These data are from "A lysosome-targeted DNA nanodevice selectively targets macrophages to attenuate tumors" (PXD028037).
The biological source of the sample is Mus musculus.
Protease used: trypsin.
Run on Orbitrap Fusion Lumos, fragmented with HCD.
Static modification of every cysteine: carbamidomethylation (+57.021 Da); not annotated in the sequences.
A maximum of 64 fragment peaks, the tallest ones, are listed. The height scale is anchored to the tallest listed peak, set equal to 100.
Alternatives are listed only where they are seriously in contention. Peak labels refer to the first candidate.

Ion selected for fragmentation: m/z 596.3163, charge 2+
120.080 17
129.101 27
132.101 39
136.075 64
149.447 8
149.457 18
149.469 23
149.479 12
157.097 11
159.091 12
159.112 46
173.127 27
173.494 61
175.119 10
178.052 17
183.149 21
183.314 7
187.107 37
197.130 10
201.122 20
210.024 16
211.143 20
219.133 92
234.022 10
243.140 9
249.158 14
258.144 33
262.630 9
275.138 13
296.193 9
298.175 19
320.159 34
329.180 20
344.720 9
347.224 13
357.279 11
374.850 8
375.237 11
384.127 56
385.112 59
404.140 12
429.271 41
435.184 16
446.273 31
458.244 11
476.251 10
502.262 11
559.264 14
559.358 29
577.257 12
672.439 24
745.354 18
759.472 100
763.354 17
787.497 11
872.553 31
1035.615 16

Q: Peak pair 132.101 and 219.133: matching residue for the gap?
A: The gap amounts to 87.032; the matching residue is serine (S) at residue mass 87.032.

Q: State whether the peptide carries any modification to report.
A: No, none.

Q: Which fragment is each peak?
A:
mz,ion
132.101,y1 +L
219.133,y2 +S
429.271,y4 +PL
187.107,b2 +SV
258.144,b3 +A
329.180,b4 +A
476.251,b5 +F
763.354,b8 +TAD
201.122,y2-H2O
745.354,b8-H2O
159.112,a2
298.175,int(PLS)
320.159,int(AFT)
435.184,int(FTAD)
120.080,imm F

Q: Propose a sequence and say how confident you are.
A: SVAAFTADPLSL
Confidence: 99%